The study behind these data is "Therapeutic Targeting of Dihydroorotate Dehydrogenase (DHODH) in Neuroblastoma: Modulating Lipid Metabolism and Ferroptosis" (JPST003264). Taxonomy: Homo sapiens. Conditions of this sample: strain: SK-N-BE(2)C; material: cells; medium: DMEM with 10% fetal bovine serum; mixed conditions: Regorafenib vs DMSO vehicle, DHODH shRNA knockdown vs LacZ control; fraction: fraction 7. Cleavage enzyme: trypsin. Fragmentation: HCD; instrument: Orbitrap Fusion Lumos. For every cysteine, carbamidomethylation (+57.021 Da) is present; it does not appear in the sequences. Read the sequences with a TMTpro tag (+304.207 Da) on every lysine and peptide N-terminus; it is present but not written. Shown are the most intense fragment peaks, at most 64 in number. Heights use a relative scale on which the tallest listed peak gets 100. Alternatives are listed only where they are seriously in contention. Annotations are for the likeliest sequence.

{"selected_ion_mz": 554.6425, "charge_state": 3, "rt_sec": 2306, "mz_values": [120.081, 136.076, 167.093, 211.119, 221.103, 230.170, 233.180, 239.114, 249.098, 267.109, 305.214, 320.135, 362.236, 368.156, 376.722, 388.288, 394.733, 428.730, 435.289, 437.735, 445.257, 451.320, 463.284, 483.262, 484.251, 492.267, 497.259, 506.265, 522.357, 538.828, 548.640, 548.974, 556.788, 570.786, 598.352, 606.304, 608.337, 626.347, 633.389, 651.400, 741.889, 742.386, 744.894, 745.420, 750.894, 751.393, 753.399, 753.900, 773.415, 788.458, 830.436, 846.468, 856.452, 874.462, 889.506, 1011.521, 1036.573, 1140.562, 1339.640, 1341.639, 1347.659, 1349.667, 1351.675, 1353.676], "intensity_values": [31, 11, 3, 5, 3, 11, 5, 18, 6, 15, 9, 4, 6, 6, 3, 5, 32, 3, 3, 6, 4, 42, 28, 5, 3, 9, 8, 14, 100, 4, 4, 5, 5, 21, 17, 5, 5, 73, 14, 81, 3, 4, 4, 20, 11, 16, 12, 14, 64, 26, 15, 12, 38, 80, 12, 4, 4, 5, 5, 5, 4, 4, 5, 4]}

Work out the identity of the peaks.
  451.320 y1
  522.357 y2
  651.400 y3
  788.458 y4
  394.733 y4^2
  889.506 y5
  445.257 y5^2
  1036.573 y6
  362.236 b1
  463.284 b2
  626.347 b3
  773.415 b4
  874.462 b5
  1011.521 b6
  506.265 b6^2
  1140.562 b7
  570.786 b7^2
  606.304 b8^2
  633.389 y3-H2O
  608.337 b3-H2O
  856.452 b5-H2O
  497.259 b6-H2O^2
  435.289 a2
  598.352 a3
  745.420 a4
  846.468 a5
  548.640 parent-H2O^3
  211.119 internal TH-CO
  221.103 internal TH-H2O
  239.114 internal TH
  249.098 internal HE-H2O
  267.109 internal HE
  368.156 internal THE
  120.081 imm(F)
  136.076 imm(Y)
  305.214 whole tag
  548.974 parent-H2O^3 M+1

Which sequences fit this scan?
GTYFTHEAK
Confidence in the match: almost certain, 99%

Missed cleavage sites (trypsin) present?
No missed sites.

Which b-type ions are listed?
b1, b2, b3, b4, b5, b6, b7 and b8.